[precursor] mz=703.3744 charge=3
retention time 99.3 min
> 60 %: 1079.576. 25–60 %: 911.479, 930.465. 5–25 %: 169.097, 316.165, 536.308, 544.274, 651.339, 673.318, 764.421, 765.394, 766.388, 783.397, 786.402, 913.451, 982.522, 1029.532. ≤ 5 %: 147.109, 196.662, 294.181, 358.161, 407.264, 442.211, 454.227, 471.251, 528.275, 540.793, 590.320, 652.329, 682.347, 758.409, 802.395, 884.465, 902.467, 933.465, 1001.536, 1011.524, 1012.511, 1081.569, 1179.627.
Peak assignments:
- y2, 294.181
- y3, 407.264
- y4, 536.308
- y5, 651.339
- y6, 764.421
- y7, 911.479
- y8, 982.522
- y9, 1079.576
- b4, 471.251
- b5, 528.275
- b7, 682.347
- b8, 783.397
- b9, 930.465
- b10, 1029.532
- b4-NH3, 454.227
- b8-H2O, 765.394
- b10-H2O, 1011.524
- b10-NH3, 1012.511
- a9, 902.467
- a10, 1001.536
- int PA, 169.097
- int PAF, 316.165
- int LDE, 358.161
- int PAFLD, 544.274
- int PAFLDE, 673.318
Top hit: KDVQGPGTFVPAFLDELFK
Reliability: 99%
Chemical formula: C100H150N22O28 | Precursor mass error: +1.1 ppm | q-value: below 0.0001 | Protein: Thiamine phosphate synthase/TenI domain-containing protein (SMACR_02265, A0A8S8ZJF8) | Species: Sordaria macrospora | Residues the ladder does not order: K1-Q4, P6-G7, F18-K19

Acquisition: Material from Sordaria macrospora was analysed. Conditions of this sample: strain: R19027 (wild type); genotype: wild type; genome: PRJNA391581; material: mycelium; time: 7 days; medium: BMM liquid medium; method: trypsin digestion, pH 8. Proteins were cut into peptides with trypsin.